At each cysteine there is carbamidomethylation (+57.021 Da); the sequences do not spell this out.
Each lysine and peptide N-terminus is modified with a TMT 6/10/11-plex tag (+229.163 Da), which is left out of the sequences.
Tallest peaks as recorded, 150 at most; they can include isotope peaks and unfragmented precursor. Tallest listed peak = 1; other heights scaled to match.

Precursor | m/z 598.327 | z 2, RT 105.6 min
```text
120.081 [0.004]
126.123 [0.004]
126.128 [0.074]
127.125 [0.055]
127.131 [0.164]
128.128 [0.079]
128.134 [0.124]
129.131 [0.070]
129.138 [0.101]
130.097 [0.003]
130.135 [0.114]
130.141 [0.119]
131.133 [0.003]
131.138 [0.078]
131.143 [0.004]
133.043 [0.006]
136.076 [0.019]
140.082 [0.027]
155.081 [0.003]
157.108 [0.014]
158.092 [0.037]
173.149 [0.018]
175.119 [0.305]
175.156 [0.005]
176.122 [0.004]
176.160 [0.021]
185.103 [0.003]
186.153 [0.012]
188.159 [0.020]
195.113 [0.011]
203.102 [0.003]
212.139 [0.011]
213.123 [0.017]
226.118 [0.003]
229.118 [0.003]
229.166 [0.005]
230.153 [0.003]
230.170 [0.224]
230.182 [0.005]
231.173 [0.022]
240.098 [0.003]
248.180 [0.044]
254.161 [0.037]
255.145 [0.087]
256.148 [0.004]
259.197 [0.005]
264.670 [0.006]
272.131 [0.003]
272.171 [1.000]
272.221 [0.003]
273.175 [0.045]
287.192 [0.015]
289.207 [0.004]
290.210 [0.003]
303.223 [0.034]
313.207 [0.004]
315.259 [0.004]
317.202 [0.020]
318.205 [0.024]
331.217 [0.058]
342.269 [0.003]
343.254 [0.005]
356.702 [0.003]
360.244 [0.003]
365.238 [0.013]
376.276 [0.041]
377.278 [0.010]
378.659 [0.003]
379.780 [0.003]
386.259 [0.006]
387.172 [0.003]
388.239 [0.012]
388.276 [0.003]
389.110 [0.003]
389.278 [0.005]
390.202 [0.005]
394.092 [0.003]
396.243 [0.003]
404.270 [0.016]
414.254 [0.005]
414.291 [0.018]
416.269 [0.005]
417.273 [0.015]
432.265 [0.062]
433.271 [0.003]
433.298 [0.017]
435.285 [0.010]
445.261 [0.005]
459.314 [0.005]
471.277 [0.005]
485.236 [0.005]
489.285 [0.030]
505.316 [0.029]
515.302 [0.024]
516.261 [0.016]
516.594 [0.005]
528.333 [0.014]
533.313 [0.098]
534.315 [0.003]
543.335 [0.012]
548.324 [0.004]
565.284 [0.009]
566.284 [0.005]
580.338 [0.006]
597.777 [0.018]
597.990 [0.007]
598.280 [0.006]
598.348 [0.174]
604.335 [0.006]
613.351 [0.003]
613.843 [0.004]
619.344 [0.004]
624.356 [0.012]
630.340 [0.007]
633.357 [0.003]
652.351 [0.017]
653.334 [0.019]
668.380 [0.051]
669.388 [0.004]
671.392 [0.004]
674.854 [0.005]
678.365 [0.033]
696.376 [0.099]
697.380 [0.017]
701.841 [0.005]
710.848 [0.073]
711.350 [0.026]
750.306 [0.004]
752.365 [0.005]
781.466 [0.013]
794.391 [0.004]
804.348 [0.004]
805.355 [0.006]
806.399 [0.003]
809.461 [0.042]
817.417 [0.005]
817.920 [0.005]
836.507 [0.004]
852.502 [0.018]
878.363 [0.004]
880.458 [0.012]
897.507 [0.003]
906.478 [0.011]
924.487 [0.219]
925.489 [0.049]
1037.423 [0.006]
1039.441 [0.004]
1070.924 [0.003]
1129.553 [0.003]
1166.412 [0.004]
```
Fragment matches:
175.119,y1 +R
272.171,y2 +P
331.217,b1 +T
432.265,b2 +T
533.313,b3 +T
696.376,b4 +Y
809.461,b5 +I
924.487,b6 +D
157.108,y1-18
158.092,y1-17
254.161,y2-18
255.145,y2-17
414.254,b2-18
515.302,b3-18
678.365,b4-18
906.478,b6-18
303.223,a1
404.270,a2
505.316,a3
668.380,a4
781.466,a5
203.102,int. TT
229.118,int. ID
136.076,imm(Y)
230.170,cleaved tag
126.123,reporter
126.128,reporter
127.125,reporter
127.131,reporter
128.128,reporter
128.134,reporter
129.131,reporter
129.138,reporter
130.135,reporter
130.141,reporter
131.133,reporter
131.138,reporter
131.143,reporter
176.122,y1 iso1
231.173,cleaved tag iso1
256.148,y2-17 iso1
273.175,y2 iso1
433.271,b2 iso1
534.315,b3 iso1
669.388,a4 iso1
697.380,b4 iso1
925.489,b6 iso1
Candidate: TTTYIDPR
Certainty: 99%
Modifications: only the fixed ones; Theoretical neutral mass: 1194.6447 Da; Intensity explained: 77%; From protein: E3 ubiquitin-protein ligase Itchy homolog (ITCH, Q96J02); Protein positions: 503-510; Measured neutral mass: 1194.639 Da; Order not shown by the fragments: none

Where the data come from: Origin (species): Homo sapiens. Recorded for this sample: material: lung tissue; clinical group: never-smoker lung adenocarcinoma without EGFR or ALK alteration; extract: tryptic peptides, high-pH reversed-phase fraction, global proteome; fraction: 8. Enzyme: trypsin. Fragmentation was carried out by HCD, with Q Exactive as the instrument.